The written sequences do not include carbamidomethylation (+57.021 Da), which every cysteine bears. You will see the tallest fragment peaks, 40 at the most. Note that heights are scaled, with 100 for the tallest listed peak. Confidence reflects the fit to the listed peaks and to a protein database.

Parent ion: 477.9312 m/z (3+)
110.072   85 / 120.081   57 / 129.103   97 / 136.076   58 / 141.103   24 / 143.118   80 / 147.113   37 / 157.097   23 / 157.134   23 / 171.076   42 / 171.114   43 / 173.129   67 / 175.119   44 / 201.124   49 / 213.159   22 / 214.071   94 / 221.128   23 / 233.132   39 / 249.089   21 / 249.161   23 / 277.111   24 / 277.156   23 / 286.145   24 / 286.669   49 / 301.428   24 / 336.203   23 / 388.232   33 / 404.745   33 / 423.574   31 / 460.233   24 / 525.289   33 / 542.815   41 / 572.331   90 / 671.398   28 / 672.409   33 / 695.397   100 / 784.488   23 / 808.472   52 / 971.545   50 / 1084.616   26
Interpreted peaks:
175.119,y(1) +R
388.232,y(3) +NV
525.289,y(4) +H
695.397,y(6) +GL
808.472,y(7) +L
404.745,y(7)++
971.545,y(8) +Y
1084.616,y(9) +L
542.815,y(9)++
201.124,b(2) +VT
173.129,a(2)
110.072,immonium H
136.076,immonium Y
Candidate peptides:
#1 VTM(ox)LYLGLHNVR: 99%
Modified residues: oxidation on M3
Elemental formula: C64H106N18O17S
Monoisotopic mass: 1430.7704 Da
Explained intensity: 39%
Bonds covered: 8 of 11
Protein's organism: Danio rerio
Order not fixed by the main ion series: V1-T2, G7-L8, N10-V11

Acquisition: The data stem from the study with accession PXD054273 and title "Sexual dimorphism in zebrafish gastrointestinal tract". The origin of the sample is Danio rerio. Sample conditions: material: gastrointestinal tract. Digest: trypsin. The spectra come from Q Exactive HF, and fragmentation was by HCD.